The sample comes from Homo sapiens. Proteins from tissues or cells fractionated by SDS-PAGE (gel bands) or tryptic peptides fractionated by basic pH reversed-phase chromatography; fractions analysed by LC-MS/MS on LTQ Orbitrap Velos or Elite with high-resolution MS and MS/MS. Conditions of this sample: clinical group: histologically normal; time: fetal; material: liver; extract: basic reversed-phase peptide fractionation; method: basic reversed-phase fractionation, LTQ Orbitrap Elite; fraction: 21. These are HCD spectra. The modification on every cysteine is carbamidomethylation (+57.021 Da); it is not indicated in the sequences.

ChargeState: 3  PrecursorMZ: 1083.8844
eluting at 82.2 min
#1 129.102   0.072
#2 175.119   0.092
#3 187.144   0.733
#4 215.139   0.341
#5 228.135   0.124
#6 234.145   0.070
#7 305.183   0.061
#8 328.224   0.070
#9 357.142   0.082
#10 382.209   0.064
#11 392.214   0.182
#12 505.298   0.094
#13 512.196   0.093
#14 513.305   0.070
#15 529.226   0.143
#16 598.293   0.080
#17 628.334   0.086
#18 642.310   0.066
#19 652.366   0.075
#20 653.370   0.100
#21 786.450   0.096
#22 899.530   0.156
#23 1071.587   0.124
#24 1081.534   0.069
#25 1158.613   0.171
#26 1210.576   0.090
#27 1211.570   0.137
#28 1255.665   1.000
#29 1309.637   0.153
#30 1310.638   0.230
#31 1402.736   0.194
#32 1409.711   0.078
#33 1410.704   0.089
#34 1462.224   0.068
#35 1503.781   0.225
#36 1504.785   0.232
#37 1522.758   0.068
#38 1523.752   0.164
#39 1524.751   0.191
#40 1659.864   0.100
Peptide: TILNAGTNTDGFKEQGVTFPSGDIQEQLIR [0.90]
Modified residues: none; Molecular formula: C141H225N39O49; Calculated mass: 3248.6313 Da; Matched intensity: 63%; Protein match: Fatty acid synthase (FASN, P49327); Position in protein: 245-274; Order not fixed by the main ion series: T1-I2, N4-A5, G6-Q15, G16-V17, G22-D23, Q25-I29
Peak identities:
175.12  y1
187.14  a2
215.14  b2
228.14  internal-LN
328.22  b3
357.14  internal-PSGD
513.31  b5
628.33  y11++
786.45  y6
899.53  y7
1071.59  y9
1081.53  b21-NH3++
1158.61  y10
1255.67  y11
1402.74  y12
1503.78  y13
1504.79  y13 13C
1659.86  y15